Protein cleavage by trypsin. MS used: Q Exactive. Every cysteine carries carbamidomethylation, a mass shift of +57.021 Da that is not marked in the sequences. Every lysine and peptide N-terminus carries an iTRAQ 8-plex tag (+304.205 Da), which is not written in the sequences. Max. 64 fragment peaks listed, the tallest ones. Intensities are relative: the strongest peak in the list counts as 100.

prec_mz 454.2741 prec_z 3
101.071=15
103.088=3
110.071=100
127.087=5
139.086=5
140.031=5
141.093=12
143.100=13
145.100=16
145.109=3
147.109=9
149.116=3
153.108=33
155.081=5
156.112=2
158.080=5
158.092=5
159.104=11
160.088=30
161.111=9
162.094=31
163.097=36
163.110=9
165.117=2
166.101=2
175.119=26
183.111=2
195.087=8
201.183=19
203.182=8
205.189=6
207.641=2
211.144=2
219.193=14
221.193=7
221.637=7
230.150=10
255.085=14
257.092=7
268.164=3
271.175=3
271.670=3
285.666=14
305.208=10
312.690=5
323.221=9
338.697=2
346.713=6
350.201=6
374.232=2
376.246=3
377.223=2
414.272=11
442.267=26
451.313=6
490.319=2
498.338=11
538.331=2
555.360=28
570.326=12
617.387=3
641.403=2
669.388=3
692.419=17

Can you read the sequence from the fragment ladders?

Taking the precursor at m/z 454.2741 with its charge of 3+, we get a neutral mass of 1359.800 Da.

The y series goes from the C-terminus, and its starting value is water plus a proton (19.018):
y1 175.119: +156.101 = R
y? 498.338: +323.219 = unidentified residues
y? 555.360: +57.022 = G
y? 692.419: +137.059 = H
Intact peptide (MH+) less the final y ion: 668.39 = unidentified residues

Stepping through the b ions from the N-terminus, beginning from a proton (1.007):
b1 442.267: +441.260 = H with the terminal +304.21
b2 570.326: +128.059 = Q
b3 669.388: +99.062 = V

What the steps support is HQVHG[323.219 Da]R; they leave the rest open.

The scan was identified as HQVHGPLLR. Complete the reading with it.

PLL accounts for the 323.219 gap (calc. 323.221).
Whole peptide: calculated 1359.804 Da, measured 1359.800.

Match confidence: 99%
Interpreted peaks:
175.119	y1
498.338	y4
555.360	y5
692.419	y6
346.713	y6^2
442.267	b1
221.637	b1^2
570.326	b2
285.666	b2^2
669.388	b3
158.092	y1-NH3
271.175	y2-NH3
538.331	y5-NH3
414.272	a1
641.403	a3
268.164	internal GPL
101.071	immonium Q
110.071	immonium H